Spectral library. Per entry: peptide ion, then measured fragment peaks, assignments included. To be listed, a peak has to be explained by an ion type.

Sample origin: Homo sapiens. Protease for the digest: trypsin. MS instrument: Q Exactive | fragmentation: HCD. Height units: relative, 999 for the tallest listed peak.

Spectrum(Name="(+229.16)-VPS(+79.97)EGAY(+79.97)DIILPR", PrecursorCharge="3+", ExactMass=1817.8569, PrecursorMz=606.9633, mz_array=[102.06, 175.12, 216.04, 230.17, 255.15, 272.17, 301.24, 329.24, 385.25, 430.10, 498.34, 611.42, 624.35, 681.38, 726.45, 752.42, 969.48, 1110.46], intensity_array=[634, 360, 999, 476, 325, 707, 362, 973, 601, 103, 937, 420, 236, 678, 298, 443, 249, 334], annotation=["Imm-E", "y1", "Imm-Y(ph)", "cleaved tag", "y2-NH3", "y2", "a1", "b1", "y3", "int AY(+79.97)D", "y4", "y5", "b4-H3PO4", "b5-H3PO4", "y6", "b6-H3PO4", "y7", "b8-H3PO4"])
Confidence: confident

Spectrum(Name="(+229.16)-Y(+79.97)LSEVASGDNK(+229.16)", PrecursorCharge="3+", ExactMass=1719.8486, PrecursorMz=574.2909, mz_array=[102.06, 145.06, 159.08, 216.04, 230.17, 376.28, 473.20, 473.29, 490.32, 558.29, 586.28, 605.34, 655.30, 662.37, 673.31, 749.40, 774.36, 784.35, 802.36, 802.42, 820.43, 873.43, 901.42], intensity_array=[594, 156, 53, 62, 646, 486, 198, 46, 497, 48, 179, 146, 197, 224, 194, 234, 198, 182, 999, 65, 72, 73, 187], annotation=["Imm-E", "int SG", "int AS", "Imm-Y(ph)", "cleaved tag", "y1", "b1", "y2-NH3", "y2", "a2", "b2", "y3", "b3-H2O", "y4", "b3", "y5", "a4", "b4-H2O", "b4", "y6-H2O", "y6", "a5", "b5"])
Confidence: confident

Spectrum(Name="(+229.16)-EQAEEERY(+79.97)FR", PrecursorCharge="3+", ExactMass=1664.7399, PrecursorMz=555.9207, mz_array=[101.07, 102.06, 112.09, 120.08, 158.09, 175.12, 216.04, 230.17, 322.19, 359.21, 361.16, 416.68, 425.68, 459.28, 481.20, 487.27, 490.20, 523.26, 530.31, 541.28, 551.27, 558.31, 565.22, 645.76, 659.36, 687.35, 816.39], intensity_array=[171, 878, 365, 380, 100, 608, 274, 232, 353, 500, 397, 289, 512, 166, 181, 999, 234, 231, 246, 93, 84, 673, 426, 214, 220, 440, 279], annotation=["Imm-Q", "Imm-E", "Imm-R-NH3", "Imm-F", "y1-NH3", "y1", "Imm-Y(ph)", "cleaved tag", "y2", "b1", "y4++", "y5-H2O++", "y5++", "a2", "y6-H2O++", "b2", "y6++", "parent-H3PO4+++", "a3", "b3-NH3", "b7++", "b3", "y3", "y9-NH3++", "a4", "b4", "b5"])
Confidence: confident